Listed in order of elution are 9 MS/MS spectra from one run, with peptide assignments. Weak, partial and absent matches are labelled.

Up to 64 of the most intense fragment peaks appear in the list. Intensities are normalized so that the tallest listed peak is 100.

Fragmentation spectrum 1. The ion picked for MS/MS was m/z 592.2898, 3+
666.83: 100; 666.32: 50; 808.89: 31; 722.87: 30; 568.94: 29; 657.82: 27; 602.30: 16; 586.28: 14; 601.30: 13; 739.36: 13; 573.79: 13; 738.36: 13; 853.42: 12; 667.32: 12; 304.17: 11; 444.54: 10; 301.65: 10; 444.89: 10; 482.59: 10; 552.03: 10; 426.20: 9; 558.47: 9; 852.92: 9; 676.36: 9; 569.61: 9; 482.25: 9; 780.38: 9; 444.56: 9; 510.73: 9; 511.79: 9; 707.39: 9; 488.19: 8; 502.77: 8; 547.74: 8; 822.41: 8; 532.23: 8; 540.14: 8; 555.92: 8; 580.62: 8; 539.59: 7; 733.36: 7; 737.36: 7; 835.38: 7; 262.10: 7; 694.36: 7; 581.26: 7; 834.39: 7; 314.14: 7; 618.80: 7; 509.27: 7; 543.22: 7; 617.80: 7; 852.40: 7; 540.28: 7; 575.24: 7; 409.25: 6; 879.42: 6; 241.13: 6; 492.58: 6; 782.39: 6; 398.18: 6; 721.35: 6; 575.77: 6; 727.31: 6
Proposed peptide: ASGDLPARPGDHPAEER (confidence 0.99)
Peak identities: y12^2 = 666.32, y15^2 = 808.89, y13^2 = 722.87, y12-17^2 = 657.82, precursor-18^3 = 586.28, y5 = 601.30, y6 = 738.36, b5-18 = 426.20, y14^2 = 780.38, y11^2 = 617.80, y16^2 = 852.40

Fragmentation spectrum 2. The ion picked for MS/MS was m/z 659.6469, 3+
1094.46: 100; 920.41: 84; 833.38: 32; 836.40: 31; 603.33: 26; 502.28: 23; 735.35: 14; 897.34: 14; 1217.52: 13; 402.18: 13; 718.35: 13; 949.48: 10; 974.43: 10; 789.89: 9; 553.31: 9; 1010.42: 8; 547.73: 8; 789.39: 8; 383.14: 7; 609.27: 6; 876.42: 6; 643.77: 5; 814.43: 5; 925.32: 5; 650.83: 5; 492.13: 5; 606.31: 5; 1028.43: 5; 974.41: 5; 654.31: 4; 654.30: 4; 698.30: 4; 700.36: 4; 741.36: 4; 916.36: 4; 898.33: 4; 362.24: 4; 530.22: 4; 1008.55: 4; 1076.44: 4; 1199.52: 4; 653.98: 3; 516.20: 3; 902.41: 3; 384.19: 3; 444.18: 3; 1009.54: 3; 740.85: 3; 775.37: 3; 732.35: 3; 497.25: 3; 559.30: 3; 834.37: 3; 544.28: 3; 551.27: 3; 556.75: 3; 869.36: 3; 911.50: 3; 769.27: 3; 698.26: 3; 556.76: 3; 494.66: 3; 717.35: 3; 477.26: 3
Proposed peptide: QPC(pam)PSESDIITEEDKSK (confidence 0.99)
Peak identities: y7 = 836.40, y6 = 735.35, b8-18 = 897.34, y8 = 949.48, y14^2 13C = 789.89, b9-18 = 1010.42, y14^2 = 789.39, b3-17 = 383.14, y15^2 = 876.42, y5 = 606.31, b9 = 1028.43, precursor-17^3 13C = 654.31, y13^2 13C = 741.36, b8-17 = 898.33, y3 = 362.24, precursor-17^3 = 653.98, internal PSESD = 516.20, y13^2 = 740.85, y13-17^2 = 732.35, y6-18 = 717.35, y4 = 477.26

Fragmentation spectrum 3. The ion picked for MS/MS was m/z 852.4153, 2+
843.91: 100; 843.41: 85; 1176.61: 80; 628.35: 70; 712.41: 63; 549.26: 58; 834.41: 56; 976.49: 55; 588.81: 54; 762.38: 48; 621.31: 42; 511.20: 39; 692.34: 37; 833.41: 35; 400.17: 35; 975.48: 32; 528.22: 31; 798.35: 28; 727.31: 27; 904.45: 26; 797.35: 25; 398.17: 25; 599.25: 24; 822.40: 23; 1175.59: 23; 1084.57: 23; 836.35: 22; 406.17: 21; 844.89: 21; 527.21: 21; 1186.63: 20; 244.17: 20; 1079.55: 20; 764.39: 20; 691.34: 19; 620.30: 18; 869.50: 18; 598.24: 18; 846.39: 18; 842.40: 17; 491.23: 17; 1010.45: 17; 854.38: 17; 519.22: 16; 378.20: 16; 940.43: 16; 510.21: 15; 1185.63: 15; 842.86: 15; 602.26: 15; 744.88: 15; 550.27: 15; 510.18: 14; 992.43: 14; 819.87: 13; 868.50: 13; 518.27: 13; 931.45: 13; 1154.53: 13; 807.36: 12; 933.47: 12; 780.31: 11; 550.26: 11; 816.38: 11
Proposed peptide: QPC(pam)QPPPQEPC(pam)IPK (confidence 0.90)
Peak identities: precursor-17^2 = 843.91, precursor-18^2 = 843.41, y10 = 1176.61, y5 = 628.35, y10^2 = 588.81, b4-17 = 511.20, b3 = 400.17, b4 = 528.22, y2 = 244.17, y9 = 1079.55, b4-18 = 510.21

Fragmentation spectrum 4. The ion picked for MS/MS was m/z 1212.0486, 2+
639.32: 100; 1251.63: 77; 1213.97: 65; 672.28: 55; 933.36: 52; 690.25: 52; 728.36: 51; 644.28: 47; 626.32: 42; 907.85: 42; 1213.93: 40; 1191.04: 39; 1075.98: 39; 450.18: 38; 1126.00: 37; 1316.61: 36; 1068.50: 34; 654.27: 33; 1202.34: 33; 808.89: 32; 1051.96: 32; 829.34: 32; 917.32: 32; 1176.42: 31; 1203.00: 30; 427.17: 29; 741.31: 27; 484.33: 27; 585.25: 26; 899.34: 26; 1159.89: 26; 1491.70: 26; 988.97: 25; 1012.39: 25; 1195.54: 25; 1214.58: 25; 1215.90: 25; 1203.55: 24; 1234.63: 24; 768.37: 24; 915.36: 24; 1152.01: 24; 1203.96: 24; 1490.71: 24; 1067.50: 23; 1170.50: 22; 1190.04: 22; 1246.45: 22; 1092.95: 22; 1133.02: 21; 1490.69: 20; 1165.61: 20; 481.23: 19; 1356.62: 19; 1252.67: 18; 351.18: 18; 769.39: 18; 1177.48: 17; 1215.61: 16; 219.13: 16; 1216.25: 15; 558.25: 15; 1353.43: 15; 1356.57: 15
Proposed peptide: TATC(pam)HSSSSPPIDAASAEPYGFR (confidence 0.90)
Peak identities: y5 = 639.32, b6 = 672.28, b9 = 933.36, a6 = 644.28, y21^2 = 1126.00, y10 = 1068.50, b6-18 = 654.27, b7-18 = 741.31, b5 = 585.25, y14 13C = 1491.70, b10-18 = 1012.39, precursor-17^2 = 1203.55, y6 = 768.37, b9-18 = 915.36, y14 = 1490.71

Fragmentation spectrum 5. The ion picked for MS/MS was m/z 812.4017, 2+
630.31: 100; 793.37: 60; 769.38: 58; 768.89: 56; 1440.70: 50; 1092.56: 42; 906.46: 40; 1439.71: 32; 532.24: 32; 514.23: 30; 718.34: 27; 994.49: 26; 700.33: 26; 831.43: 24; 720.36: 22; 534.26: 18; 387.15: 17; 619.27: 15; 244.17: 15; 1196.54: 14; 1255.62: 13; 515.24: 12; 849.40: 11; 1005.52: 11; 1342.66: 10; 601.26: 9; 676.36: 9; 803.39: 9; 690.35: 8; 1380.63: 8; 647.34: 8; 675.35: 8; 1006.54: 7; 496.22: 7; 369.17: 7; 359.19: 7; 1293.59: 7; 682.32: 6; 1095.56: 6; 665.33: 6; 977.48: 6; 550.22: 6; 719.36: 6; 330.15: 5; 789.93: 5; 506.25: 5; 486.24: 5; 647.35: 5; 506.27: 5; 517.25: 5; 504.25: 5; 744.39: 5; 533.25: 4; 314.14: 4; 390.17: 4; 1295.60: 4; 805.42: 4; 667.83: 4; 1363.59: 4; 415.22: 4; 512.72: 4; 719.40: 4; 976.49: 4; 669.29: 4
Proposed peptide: SPPSYSVLYPSSDPK (confidence 0.99)
Peak identities: y6 = 630.31, y7 = 793.37, y14^2 13C = 769.38, y14^2 = 768.89, y10 = 1092.56, y8 = 906.46, y13 = 1439.71, b5 = 532.24, b5-18 = 514.23, b7 = 718.34, b9 = 994.49, b7-18 = 700.33, b8 = 831.43, y13^2 = 720.36, internal PSYSV = 534.26, internal PSSD = 387.15, b6 = 619.27, y2 = 244.17, y11 = 1255.62, y5-18 = 515.24, y9 = 1005.52, y12 = 1342.66, b6-18 = 601.26, precursor-18^2 = 803.39, a7 = 690.35, b13 = 1380.63, internal PSYSVL = 647.34, b4 = 369.17, y3 = 359.19, y5 = 533.25, b9-18 = 976.49

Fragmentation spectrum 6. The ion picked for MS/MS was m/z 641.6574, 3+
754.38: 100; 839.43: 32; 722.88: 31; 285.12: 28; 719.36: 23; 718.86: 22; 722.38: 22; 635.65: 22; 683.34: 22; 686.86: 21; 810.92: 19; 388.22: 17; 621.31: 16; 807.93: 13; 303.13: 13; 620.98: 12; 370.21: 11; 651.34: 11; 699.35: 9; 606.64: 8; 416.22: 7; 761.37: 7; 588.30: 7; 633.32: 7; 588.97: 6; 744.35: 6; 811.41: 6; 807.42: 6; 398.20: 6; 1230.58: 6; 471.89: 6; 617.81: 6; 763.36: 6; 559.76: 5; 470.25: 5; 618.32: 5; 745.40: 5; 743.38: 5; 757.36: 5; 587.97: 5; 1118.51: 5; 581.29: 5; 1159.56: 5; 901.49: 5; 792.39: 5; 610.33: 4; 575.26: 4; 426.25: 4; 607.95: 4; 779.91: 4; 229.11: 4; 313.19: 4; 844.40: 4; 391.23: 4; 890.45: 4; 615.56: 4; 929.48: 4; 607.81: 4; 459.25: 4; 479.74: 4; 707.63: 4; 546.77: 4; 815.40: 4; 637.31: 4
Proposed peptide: SGTGIAAMSVM(ox)RPEQIMK (confidence 0.75) / SGTGIAAM(ox)SVMRPEQIMK (confidence 0.20)
Peak identities (first sequence): y13^2 = 754.38, y15^2 = 839.43, y13-64^2 13C = 722.88, b4-18 = 285.12, y12^2 13C = 719.36, y12^2 = 718.86, y13-64^2 = 722.38, precursor-18^3 = 635.65, y11^2 = 683.34, y12-64^2 = 686.86, y14^2 = 810.92, a5 = 388.22, b4 = 303.13, y11-64^2 = 651.34, b5 = 416.22, y15-64^2 = 807.42, b5-18 = 398.20, y10^2 = 617.81, y6 = 745.40, y7 = 901.49, internal GIAA = 313.19, y3 = 391.23

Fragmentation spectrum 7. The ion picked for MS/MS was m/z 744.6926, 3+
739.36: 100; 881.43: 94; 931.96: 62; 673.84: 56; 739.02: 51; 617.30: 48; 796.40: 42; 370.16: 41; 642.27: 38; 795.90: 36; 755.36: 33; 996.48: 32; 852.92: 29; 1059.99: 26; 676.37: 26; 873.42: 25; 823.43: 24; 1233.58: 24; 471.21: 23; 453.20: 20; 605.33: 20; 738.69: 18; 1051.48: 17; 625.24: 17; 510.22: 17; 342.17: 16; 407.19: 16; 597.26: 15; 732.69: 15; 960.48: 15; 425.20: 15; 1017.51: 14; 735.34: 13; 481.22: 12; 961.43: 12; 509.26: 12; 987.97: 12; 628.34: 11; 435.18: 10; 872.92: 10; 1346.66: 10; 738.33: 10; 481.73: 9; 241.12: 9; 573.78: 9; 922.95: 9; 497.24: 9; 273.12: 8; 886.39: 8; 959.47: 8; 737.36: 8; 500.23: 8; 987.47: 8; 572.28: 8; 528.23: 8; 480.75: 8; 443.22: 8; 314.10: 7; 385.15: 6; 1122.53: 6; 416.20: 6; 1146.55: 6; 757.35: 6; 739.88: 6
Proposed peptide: SHSDTSIASRGAPESC(pam)NDKAK (confidence 0.50) / anything else (confidence 0.50)
Peak identities: y12^2 = 673.84, y16^2 = 852.92, precursor-18^3 = 738.69, y12 = 1346.66, b9 = 886.39

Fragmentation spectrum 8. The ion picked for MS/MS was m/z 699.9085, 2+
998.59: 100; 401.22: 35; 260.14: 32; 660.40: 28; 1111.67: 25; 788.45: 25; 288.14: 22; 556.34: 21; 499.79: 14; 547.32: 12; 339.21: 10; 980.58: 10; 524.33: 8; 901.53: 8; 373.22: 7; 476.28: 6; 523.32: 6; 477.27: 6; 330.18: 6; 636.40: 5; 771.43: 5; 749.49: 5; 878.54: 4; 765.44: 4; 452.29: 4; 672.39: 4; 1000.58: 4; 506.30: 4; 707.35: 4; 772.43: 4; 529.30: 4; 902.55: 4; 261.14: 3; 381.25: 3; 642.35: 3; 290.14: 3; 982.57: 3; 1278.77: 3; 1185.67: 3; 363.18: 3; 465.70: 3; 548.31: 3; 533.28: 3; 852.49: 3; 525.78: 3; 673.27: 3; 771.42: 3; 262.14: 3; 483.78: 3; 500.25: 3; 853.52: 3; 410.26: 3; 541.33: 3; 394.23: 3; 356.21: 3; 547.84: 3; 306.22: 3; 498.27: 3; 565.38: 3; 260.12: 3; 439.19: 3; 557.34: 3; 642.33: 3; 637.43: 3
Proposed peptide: C(pam)LLPLQLALESK (confidence 0.99)
Peak identities: y9 = 998.59, b3 = 401.22, a2 = 260.14, y6 = 660.40, y10 = 1111.67, y7 = 788.45, b2 = 288.14, y10^2 = 556.34, y9^2 = 499.79, y5 = 547.32, y9-18 = 980.58, y8 = 901.53, a3 = 373.22, y4 = 476.28, internal PLQLA = 523.32, internal LPLQ = 452.29, y5-18 = 529.30, y3 = 363.18, b7 = 852.49, y7-17 = 771.42, b4 = 498.27

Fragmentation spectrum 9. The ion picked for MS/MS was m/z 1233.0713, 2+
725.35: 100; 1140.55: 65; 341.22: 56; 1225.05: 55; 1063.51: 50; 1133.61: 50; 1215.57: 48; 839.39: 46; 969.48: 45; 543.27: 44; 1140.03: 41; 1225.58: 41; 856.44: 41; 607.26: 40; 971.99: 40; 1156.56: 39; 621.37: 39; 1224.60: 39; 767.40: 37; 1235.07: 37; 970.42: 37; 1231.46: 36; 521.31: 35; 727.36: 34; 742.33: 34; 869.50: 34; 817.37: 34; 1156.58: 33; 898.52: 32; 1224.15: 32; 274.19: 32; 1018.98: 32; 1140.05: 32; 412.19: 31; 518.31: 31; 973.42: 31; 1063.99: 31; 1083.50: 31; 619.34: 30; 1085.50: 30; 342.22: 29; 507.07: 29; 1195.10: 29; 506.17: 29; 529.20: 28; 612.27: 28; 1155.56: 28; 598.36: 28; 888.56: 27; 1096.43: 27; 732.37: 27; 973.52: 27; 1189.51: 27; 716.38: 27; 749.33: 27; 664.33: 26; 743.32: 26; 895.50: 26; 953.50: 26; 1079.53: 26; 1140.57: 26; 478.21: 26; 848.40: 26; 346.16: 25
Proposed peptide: ADPQEAINC(pam)LNAAIDIYTDMGR (confidence 0.90)
Peak identities: b7 = 725.35, y20^2 13C = 1140.55, b8 = 839.39, y11 = 1225.58, y8 = 970.42, y6 = 742.33, y18-17^2 = 1018.98, y20^2 = 1140.05, b4 = 412.19, y9 = 1083.50, b6 = 612.27, y4 = 478.21, y3-17 = 346.16

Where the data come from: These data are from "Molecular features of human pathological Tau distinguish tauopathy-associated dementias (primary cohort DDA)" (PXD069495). Sample organism: Homo sapiens. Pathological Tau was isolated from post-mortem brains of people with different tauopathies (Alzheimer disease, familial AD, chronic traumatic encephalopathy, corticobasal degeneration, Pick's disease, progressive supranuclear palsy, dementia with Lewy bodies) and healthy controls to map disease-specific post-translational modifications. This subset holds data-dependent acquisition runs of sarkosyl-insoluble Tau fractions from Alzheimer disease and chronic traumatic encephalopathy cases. Recorded for this sample: material: cerebral cortex; clinical group: chronic traumatic encephalopathy; extract: sarkosyl-insoluble fraction. Digestion of the proteins employed trypsin. MS used: timsTOF Pro.